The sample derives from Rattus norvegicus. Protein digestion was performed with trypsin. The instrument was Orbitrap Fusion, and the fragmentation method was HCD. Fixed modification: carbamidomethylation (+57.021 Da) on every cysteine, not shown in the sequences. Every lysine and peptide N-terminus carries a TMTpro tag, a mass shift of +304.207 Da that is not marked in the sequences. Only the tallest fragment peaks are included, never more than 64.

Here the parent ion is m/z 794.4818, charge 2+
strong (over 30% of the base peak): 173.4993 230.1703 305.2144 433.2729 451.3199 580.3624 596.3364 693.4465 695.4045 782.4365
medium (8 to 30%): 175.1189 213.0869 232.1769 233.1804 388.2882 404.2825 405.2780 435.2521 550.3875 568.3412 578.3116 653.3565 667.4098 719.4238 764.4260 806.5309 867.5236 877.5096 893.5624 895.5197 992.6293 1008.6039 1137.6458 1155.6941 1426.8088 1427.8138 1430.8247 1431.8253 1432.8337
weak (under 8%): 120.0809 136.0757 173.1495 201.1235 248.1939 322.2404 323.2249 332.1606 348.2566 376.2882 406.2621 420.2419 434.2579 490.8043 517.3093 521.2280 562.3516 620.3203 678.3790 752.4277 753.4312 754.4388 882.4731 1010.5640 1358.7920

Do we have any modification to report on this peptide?
Nope.

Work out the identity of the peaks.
{"136.0757": "Imm-Y", "201.1235": "SI internal", "305.2144": "intact tag", "405.2780": "a1", "433.2729": "b1", "451.3199": "y1", "562.3516": "y2-18", "568.3412": "a2", "580.3624": "y2", "596.3364": "b2", "667.4098": "a3", "678.3790": "b3-17", "693.4465": "y3", "695.4045": "b3", "754.4388": "a4", "764.4260": "b4-18", "782.4365": "b4", "806.5309": "y4", "867.5236": "a5", "877.5096": "b5-18", "893.5624": "y5", "895.5197": "b5", "992.6293": "y6", "1008.6039": "b6", "1137.6458": "b7", "1155.6941": "y7"}

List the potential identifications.
QYVSIIEK
Match probability: 99%

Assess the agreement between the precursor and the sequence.
The error is -2.4 ppm relative to the theoretical m/z of 794.4837.

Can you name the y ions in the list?
y1, y2, y3, y4, y5, y6 and y7.